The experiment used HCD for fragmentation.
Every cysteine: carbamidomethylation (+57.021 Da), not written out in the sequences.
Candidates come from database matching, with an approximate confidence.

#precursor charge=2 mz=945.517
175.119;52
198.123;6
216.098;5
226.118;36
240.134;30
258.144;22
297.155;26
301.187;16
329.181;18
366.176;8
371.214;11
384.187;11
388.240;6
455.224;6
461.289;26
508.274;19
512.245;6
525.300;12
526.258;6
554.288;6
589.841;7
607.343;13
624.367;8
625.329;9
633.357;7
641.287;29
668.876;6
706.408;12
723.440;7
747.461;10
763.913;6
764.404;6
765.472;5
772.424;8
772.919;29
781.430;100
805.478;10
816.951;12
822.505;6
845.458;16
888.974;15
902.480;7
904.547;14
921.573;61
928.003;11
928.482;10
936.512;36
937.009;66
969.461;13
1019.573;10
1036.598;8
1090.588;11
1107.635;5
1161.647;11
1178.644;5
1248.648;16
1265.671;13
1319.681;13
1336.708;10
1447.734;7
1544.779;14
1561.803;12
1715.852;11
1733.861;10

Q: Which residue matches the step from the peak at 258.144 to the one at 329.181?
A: Difference 71.037, in line with alanine (A) (residue mass 71.037).

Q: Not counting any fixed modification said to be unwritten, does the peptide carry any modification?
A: None to report.

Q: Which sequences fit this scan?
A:
1) LSGAPQASAADVVVVHGRR - very high, 99%

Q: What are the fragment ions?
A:
- y(15)^2+, 781.430
- prec-NH3^2+, 937.009
- y(8), 921.573
- y(1), 175.119
- int. PQ, 226.118
- prec-H2O^2+, 936.512
- b(3)-H2O, 240.134
- y(15)-NH3^2+, 772.919
- int. APQ, 297.155
- b(3), 258.144
- y(4)-NH3, 508.274
- b(4), 329.181
- y(17)^2+, 845.458
- a(4), 301.187
- b(14)-H2O, 1248.648
- y(18)^2+, 888.974
- y(8)-NH3, 904.547
- b(11), 969.461
- y(5)-NH3, 607.343
- y(4), 525.300
- y(6)-NH3, 706.408
- y(16)^2+, 816.951
- y(3)-NH3, 371.214
- y(11)-NH3, 1161.647
- int. PQAS, 384.187
- y(9)-NH3, 1019.573
- y(7)-NH3, 805.478
- b(7), 625.329
- y(15)-H2O^2+, 772.424
- y(5), 624.367
- y(9), 1036.598
- y(12)^2+, 633.357
- y(11)^2+, 589.841
- y(6), 723.440
- b(6), 554.288
- int. PQASA, 455.224
- y(7), 822.505
- y(3), 388.240
- y(13)^2+, 668.876
- int. PQ-CO, 198.123
- int. PQASAA, 526.258
- y(10), 1107.635
- int. SGA, 216.098

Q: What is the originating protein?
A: 3-ketoacyl-CoA thiolase, peroxisomal (ACAA1, P09110), residues 27 to 45.

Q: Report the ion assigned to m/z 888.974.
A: The peak at m/z 888.974 comes from y(18)^2+, that is, the last 18 residues (SGAPQASAADVVVVHGRR), charge 2+.